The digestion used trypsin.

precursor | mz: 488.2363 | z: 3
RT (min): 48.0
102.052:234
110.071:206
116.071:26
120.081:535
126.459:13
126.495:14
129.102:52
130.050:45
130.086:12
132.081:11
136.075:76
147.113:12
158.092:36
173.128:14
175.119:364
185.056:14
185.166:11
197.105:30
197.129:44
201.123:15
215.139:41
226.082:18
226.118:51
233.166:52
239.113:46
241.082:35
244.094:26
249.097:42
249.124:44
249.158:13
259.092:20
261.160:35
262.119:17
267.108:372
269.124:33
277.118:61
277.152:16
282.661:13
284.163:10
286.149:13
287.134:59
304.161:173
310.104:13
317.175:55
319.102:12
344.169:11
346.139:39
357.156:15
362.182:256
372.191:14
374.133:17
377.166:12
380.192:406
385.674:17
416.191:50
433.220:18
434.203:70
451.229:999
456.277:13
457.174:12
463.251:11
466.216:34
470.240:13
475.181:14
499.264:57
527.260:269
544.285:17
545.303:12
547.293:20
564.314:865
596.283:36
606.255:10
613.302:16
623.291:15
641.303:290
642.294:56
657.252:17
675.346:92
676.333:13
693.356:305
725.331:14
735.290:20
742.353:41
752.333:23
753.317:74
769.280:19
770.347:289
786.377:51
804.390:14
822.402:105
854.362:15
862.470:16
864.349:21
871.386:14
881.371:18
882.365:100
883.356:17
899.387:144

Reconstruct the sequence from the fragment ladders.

Precursor (3+) at m/z 488.2363: neutral mass 1461.687 Da.

y ions in order from the C-terminus, measured from water plus a proton (19.018):
y1 175.119: +156.101 = R
y2 304.161: +129.042 = E
y3 451.229: +147.068 = F
y4 564.314: +113.085 = L/I
y5 693.356: +129.042 = E
y6 822.402: +129.046 = E
Subtracting the last y ion from MH+: 640.29 = a gap, not read here

Stepping through the b ions from the N-terminus, beginning from a proton (1.007):
b2 267.108: +266.101 = tentatively E + H, order unknown
b3 380.192: +113.084 = L/I
b4 527.260: +147.068 = F
b5 641.303: +114.043 = N
b6 770.347: +129.044 = E
b7 899.387: +129.040 = E

Sequence with mass gaps: <266.101>LFNEELFER. Leu and Ile weigh the same, so both are written L.

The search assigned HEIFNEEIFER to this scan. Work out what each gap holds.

266.101: HE, 266.102 by calculation
Calculated mass 1461.689 Da; observed 1461.687 Da.

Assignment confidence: confident, 99%
Assigned peaks: 175.119: y1, 304.161: y2, 451.229: y3, 226.118: y3(2+), 564.314: y4, 282.661: y4(2+), 693.356: y5, 822.402: y6, 267.108: b2, 380.192: b3, 527.260: b4, 641.303: b5, 770.347: b6, 385.674: b6(2+), 899.387: b7, 158.092: y1-17, 286.149: y2-18, 287.134: y2-17, 433.220: y3-18, 434.203: y3-17, 547.293: y4-17, 675.346: y5-18, 676.333: y5-17, 804.390: y6-18, 249.097: b2-18, 362.182: b3-18, 623.291: b5-18, 752.333: b6-18, 753.317: b6-17, 377.166: b6-17(2+), 881.371: b7-18, 882.365: b7-17, 239.113: a2, 499.264: a4, 742.353: a6, 226.082: int. NE-18, 233.166: int. IF-28, 241.082: int. EE-18, 244.094: int. NE, 249.124: int. FE-28, 259.092: int. EE, 261.160: int. IF, 262.119: int. FN, 277.118: int. FE, 110.071: imm. H, 120.081: imm. F